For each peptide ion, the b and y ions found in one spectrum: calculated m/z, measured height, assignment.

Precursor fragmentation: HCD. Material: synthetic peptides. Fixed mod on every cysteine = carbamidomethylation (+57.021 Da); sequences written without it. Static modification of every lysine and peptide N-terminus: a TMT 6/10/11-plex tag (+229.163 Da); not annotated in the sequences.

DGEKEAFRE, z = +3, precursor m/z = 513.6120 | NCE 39
148.060;50(y1) 304.162;30(y2) 345.197;999(b1) 402.219;50(b2) 444.763;180(b4^2) 451.230;30(y3) 504.787;110(y6^2) 509.284;490(b5^2)
522.267;180(y4) 531.261;40(b3) 544.803;440(b6^2) 597.819;979(y8^2) 618.337;220(b7^2) 651.310;40(y5)

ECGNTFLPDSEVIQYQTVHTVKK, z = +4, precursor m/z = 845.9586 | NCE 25
367.270;30(y2^2) 376.276;80(y1) 416.805;30(y3^2) 467.328;80(y4^2) 535.858;100(y5^2) 564.007;60(y10^3) 585.392;40(y6^2) 601.701;90(y11^3)
634.724;140(y12^3) 635.916;100(y7^2) 690.308;50(b4) 699.945;170(y8^2) 777.442;729(y16^3) 781.477;370(y9^2) 791.356;230(b5) 815.137;130(y17^3)
845.506;280(y10^2) 902.048;390(y11^2) 938.424;440(b6) 951.582;160(y12^2) 1016.104;70(y13^2) 1051.508;999(b7) 1059.620;90(y14^2) 1117.133;70(y15^2)
1165.660;879(y16^2) 1222.202;50(y17^2)

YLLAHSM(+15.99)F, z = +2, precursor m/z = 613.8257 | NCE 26
166.086;20(y1) 313.122;180(y2) 393.234;80(b1) 400.154;330(y3) 414.252;480(b5^2) 457.768;779(b6^2) 506.318;90(b2) 531.286;829(b7^2)
537.213;220(y4) 608.250;100(y5) 619.402;300(b3) 690.439;999(b4) 827.498;719(b5) 914.530;290(b6)

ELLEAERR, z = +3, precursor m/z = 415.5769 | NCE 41
166.114;230(y2^2) 175.119;659(y1) 230.635;20(y3^2) 266.154;200(y4^2) 330.675;20(y5^2) 331.220;280(y2) 359.213;999(b1) 387.217;50(y6^2)
443.759;90(y7^2) 460.263;10(y3) 472.297;679(b2) 531.300;40(y4) 585.381;190(b3) 660.342;30(y5) 714.424;110(b4) 773.426;20(y6)
785.461;20(b5) 886.510;20(y7) 914.503;10(b6)

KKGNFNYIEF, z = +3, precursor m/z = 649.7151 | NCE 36
166.086;208(y1) 295.129;22(y2) 472.847;22(b2^2) 558.379;66(b4^2) 587.428;11(b1) 631.913;55(b5^2) 688.935;999(b6^2) 770.466;571(b7^2)
827.008;99(b8^2) 891.529;66(b9^2)